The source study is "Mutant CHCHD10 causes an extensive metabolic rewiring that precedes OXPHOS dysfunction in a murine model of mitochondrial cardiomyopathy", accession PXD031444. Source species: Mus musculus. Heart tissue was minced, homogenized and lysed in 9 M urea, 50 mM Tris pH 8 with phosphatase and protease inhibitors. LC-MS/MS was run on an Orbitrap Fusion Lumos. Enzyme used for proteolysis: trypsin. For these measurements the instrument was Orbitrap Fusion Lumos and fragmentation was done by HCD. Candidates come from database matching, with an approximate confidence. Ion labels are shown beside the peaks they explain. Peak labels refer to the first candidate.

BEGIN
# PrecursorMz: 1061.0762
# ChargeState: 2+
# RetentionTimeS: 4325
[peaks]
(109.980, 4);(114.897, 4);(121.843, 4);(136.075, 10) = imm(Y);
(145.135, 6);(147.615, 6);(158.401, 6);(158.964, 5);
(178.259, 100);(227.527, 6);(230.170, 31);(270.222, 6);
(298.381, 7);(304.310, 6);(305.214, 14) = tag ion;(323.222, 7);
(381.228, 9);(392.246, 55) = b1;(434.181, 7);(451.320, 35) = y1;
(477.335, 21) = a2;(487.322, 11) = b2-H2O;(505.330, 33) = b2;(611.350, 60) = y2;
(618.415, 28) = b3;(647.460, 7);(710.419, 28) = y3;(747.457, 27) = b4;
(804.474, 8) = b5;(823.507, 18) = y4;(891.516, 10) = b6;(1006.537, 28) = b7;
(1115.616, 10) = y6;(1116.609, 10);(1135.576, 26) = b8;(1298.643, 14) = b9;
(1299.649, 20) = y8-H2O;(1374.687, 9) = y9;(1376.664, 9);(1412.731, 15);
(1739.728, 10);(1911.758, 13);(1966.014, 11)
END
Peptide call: (tmtpro)-SILEGSDEYLVC(cam)K(tmtpro), probability 0.99
PTMs: a TMTpro tag on the N-terminus, carbamidomethylation on C12 and a TMTpro tag on K13
Molecular formula: C81[13C]14H155N17[15N]4O30S
Mass error: +2.7 ppm
Matched intensity: 62%
Bonds covered: 12 of 12
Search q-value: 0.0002
Precursor neutral mass: 2120.138 Da
Order taken from the database: none